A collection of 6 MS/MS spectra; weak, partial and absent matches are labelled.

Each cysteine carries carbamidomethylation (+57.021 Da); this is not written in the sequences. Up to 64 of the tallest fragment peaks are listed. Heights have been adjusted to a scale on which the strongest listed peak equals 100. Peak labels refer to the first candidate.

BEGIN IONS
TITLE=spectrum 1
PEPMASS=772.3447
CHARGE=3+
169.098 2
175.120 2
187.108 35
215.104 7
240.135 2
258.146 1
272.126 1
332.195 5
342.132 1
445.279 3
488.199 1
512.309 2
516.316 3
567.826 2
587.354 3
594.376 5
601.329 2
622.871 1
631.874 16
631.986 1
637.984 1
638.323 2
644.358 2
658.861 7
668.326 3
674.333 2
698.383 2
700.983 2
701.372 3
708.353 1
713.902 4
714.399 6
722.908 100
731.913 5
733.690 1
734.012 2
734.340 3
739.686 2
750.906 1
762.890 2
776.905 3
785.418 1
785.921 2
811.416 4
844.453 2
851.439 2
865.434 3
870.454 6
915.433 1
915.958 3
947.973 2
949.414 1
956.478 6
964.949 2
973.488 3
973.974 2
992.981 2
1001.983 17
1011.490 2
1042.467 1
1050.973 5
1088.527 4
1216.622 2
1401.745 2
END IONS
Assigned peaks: 332.195: y3 | 445.279: y4 | 516.316: y5 | 587.354: y6 | 844.453: y8 | 1088.527: y10 | 1216.622: y11 | 1401.745: y13 | 701.372: y13++ | 750.906: y14++ | 964.949: y17++ | 1050.973: y19++ | 700.983: y19+++ | 734.012: y20+++ | 215.104: b2 | 272.126: b3 | 488.199: b5 | 258.146: y2-NH3 | 698.383: y7-NH3 | 956.478: y9-NH3 | 785.418: y15-H3PO4++ | 865.434: y16-H3PO4++ | 915.958: y17-H3PO4++ | 1001.983: y19-H3PO4++ | 1042.467: y19-NH3++ | 187.108: a2 | 739.686: prec-H3PO4+++ | 734.340: y20+++ 13C | 785.921: y15-H3PO4++ 13C
Proposed peptides:
- DVGDTCS[Phospho]VGKKDEEQAALGQK 99%
Monoisotopic mass: 2314.0148 Da
Precursor error: -1.1 ppm
Intensity explained: 39%

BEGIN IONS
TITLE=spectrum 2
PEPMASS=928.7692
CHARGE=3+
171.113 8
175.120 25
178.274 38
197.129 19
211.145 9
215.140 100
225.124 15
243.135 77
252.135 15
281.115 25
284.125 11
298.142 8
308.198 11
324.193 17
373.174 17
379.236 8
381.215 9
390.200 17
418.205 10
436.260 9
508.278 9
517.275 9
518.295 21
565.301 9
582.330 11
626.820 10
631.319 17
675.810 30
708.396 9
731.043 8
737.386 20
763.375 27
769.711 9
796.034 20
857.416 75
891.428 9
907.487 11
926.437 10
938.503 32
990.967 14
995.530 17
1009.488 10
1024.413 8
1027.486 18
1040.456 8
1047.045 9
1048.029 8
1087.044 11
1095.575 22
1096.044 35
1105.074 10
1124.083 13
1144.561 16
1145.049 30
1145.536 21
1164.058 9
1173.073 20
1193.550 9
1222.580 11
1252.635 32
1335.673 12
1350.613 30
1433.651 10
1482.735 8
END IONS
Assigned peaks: 175.120: y1 | 418.205: y3 | 517.275: y4 | 631.319: y5 | 857.416: y7 | 1024.413: y8 | 1350.613: y11 | 675.810: y11++ | 1193.550: y20++ | 243.135: b2 | 926.437: y8-H3PO4 | 1027.486: y9-H3PO4 | 1252.635: y11-H3PO4 | 626.820: y11-H3PO4++ | 1433.651: y12-H3PO4 | 990.967: y17-H3PO4++ | 1144.561: y20-H3PO4++ | 1173.073: y21-H3PO4++ | 225.124: b2-H2O | 324.193: b3-H2O | 381.215: b4-H2O | 215.140: a2 | 211.145: PL internal | 252.135: GPP internal | 308.198: PPL internal | 379.236: PPLA internal | 508.278: PPLAE internal | 1145.049: y20-H3PO4++ 13C | 1145.536: y20-H3PO4++ 13C2
Proposed peptides:
- ELVGPPLAETVFT[Phospho]PKTS[Phospho]PENVQDR 90%
- ELVGPPLAET[Phospho]VFTPKTS[Phospho]PENVQDR 10%
Positional isomers that this scan does not fully resolve.
Monoisotopic mass: 2783.2820 Da
Precursor error: +1.4 ppm
Intensity explained: 56%

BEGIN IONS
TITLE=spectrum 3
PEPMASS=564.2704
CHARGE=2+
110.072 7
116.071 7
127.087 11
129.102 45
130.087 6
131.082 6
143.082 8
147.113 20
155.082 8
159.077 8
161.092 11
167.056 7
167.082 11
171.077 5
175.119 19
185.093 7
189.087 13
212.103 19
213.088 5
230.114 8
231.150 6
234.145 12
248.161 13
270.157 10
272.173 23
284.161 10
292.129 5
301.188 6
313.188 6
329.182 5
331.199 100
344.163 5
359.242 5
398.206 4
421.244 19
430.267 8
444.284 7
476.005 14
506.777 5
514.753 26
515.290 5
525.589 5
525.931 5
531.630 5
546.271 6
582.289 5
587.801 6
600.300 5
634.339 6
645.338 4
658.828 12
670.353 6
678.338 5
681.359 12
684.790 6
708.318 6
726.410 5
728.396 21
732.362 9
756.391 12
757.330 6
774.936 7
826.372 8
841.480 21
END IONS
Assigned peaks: 147.113: y1 | 234.145: y2 | 331.199: y3 | 430.267: y4 | 826.372: y7 | 189.087: b2 | 129.102: y1-H2O | 130.087: y1-NH3 | 313.188: y3-H2O | 728.396: y7-H3PO4 | 841.480: y8-H3PO4 | 421.244: y8-H3PO4++ | 171.077: b2-H2O | 284.161: b3-H2O | 600.300: b6-H3PO4 | 161.092: a2 | 329.182: QTV internal
Proposed peptides:
- STLS[Phospho]QTVPSK 85%
- STLSQT[Phospho]VPSK 15%
Positional isomers that this scan does not fully resolve.
Monoisotopic mass: 1126.5271 Da
Precursor error: -0.8 ppm
Intensity explained: 44%

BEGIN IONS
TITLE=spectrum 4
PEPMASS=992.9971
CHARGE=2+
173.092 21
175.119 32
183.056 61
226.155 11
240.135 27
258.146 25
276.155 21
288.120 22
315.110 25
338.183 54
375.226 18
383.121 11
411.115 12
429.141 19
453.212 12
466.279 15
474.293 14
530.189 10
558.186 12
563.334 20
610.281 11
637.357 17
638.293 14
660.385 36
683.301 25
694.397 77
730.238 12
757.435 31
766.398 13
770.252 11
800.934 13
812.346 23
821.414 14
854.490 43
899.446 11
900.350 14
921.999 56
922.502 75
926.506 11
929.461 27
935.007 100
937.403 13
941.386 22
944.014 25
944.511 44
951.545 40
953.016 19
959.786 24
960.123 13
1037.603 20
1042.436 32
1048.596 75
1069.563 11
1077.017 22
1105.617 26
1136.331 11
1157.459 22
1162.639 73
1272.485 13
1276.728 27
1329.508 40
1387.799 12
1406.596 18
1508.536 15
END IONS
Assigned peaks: 175.119: y1 | 466.279: y4 | 563.334: y5 | 660.385: y6 | 757.435: y7 | 854.490: y8 | 951.545: y9 | 1048.596: y10 | 1105.617: y11 | 1162.639: y12 | 1387.799: y14 | 694.397: y14++ | 937.403: b9 | 637.357: y13-NH3++ | 944.014: prec-H3PO4++ | 944.511: prec-H3PO4++ 13C
Proposed peptides:
- LESTS[Phospho]PKGGPPPPPPPPPR 60%
- LES[Phospho]TSPKGGPPPPPPPPPR 25%
- LEST[Phospho]SPKGGPPPPPPPPPR 10%
Positional isomers that this scan does not fully resolve.

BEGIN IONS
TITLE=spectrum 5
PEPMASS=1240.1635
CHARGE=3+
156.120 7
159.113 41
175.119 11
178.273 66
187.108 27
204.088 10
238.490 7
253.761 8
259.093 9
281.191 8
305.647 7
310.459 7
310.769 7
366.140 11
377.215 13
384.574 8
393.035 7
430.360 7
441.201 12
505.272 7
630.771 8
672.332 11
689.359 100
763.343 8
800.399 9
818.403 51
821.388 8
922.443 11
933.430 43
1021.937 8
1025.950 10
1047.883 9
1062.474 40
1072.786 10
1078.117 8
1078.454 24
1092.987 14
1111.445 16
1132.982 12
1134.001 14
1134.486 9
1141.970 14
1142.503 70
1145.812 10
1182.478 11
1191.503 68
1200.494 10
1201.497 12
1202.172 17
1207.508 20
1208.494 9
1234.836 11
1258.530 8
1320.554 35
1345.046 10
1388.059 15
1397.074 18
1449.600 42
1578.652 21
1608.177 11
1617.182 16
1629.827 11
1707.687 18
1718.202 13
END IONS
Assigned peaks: -
Proposed peptides: unassigned

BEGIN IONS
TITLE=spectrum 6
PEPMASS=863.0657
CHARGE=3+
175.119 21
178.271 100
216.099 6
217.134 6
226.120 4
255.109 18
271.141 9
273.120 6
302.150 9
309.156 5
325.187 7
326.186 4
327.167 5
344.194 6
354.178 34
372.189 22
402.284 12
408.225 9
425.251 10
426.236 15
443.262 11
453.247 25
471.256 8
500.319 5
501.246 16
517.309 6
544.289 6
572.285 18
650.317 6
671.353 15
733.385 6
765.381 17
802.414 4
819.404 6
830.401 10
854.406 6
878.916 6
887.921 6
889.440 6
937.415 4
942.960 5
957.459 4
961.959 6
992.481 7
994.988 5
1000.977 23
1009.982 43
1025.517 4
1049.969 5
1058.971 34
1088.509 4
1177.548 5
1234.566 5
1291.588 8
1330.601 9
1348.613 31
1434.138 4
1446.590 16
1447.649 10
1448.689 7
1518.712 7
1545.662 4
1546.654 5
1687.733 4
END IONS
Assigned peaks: 175.119: y1 | 402.284: y3 | 517.309: y4 | 733.385: y6 | 1446.590: y15 | 1545.662: y16 | 1687.733: y18 | 1058.971: y23++ | 271.141: b3 | 372.189: b4 | 471.256: b5 | 802.414: y7-H3PO4 | 889.440: y8-H3PO4 | 1177.548: y12-H3PO4 | 1234.566: y13-H3PO4 | 1291.588: y14-H3PO4 | 1348.613: y15-H3PO4 | 1518.712: y17-H3PO4 | 887.921: y21-H3PO4++ | 1009.982: y23-H3PO4++ | 1049.969: y23-H2O++ | 354.178: b4-H2O | 453.247: b5-H2O | 1025.517: b12-NH3 | 344.194: a4 | 443.262: a5 | 830.401: prec-H3PO4+++ | 216.099: NT internal | 255.109: GNT-H2O internal | 273.120: GNT internal | 302.150: PFG internal | 501.246: PFGAGA internal | 1546.654: y16 13C
Proposed peptides:
- VGNTVPFGAGAAVGGGGGSSSS[Phospho]SEDVKR 80%
- VGNTVPFGAGAAVGGGGGSSS[Phospho]SSEDVKR 15%
Positional isomers that this scan does not fully resolve.

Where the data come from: The study covers Saccharomyces cerevisiae and Homo sapiens. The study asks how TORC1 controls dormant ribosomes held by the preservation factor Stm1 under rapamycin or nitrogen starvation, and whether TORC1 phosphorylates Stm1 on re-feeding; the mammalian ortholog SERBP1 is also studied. The mass spectrometer was Orbitrap Fusion Lumos.